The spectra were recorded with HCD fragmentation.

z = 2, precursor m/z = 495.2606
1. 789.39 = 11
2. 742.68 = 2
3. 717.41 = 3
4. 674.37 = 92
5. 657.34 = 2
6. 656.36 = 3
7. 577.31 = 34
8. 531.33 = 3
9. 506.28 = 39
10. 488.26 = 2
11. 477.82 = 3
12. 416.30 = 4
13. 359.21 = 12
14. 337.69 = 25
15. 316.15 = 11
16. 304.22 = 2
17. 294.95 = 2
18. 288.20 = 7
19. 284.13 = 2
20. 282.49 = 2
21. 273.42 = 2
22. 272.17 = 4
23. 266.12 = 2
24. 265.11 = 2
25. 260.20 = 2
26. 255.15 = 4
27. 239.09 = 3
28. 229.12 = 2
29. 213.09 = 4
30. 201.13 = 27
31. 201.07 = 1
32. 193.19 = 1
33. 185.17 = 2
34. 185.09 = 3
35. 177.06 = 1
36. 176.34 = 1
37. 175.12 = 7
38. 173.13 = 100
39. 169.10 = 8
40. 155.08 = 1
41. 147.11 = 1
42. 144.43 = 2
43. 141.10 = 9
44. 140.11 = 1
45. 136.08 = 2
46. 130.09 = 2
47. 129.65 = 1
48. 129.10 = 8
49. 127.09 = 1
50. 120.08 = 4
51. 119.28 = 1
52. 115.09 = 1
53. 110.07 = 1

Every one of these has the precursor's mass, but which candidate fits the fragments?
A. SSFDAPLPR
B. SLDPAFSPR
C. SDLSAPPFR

SLDPAFSPR, labeled B. Number of matched b and y ions: 2 for A, 10 for B and 4 for C.

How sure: almost certain, 99%
Peak labels: 173.13: a2, 674.37: y6, 506.28: y4, 577.31: y5, 201.13: b2, 337.69: y6++, 359.21: y3, 789.39: y7, 316.15: b3, 141.10: internal-PA-CO, 169.10: internal-PA, 175.12: y1, 120.08: imm. F, 255.15: y2-NH3, 213.09: internal-DP, 272.17: y2, 185.09: internal-SP, 656.36: y6-H2O, 284.13: internal-DPA, 488.26: y4-H2O, 657.34: y6-NH3, 229.12: internal-LD